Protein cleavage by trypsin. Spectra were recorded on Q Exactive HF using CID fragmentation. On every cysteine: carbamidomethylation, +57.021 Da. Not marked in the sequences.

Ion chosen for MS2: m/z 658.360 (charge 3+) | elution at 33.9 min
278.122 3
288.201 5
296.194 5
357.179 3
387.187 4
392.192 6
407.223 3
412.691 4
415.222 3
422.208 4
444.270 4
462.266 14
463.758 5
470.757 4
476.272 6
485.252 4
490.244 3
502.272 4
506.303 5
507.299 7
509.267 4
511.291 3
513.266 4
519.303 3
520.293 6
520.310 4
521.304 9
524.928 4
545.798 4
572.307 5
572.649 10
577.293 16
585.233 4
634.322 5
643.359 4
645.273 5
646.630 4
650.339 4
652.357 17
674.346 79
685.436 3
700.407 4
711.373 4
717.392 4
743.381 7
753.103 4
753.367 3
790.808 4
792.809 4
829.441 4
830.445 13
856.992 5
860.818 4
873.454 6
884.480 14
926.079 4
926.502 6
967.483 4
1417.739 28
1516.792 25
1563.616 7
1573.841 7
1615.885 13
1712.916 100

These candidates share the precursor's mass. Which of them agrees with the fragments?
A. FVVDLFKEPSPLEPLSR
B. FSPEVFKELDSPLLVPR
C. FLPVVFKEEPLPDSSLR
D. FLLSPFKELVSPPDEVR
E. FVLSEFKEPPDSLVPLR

The answer is C, FLPVVFKEEPLPDSSLR. Counting the matched b and y ions gives 0 for A, 0 for B, 9 for C, 1 for D and 1 for E.

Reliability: 99%
Fragment assignments:
1712.92	y15+
674.35	y6+
1417.74	y12+
1516.79	y13+
652.36	prec-H2O+++
577.29	y5+
884.48	y8+
462.27	y4+
1615.89	y14+
296.19	internal-PVV
288.20	y2+
387.19	internal-KEE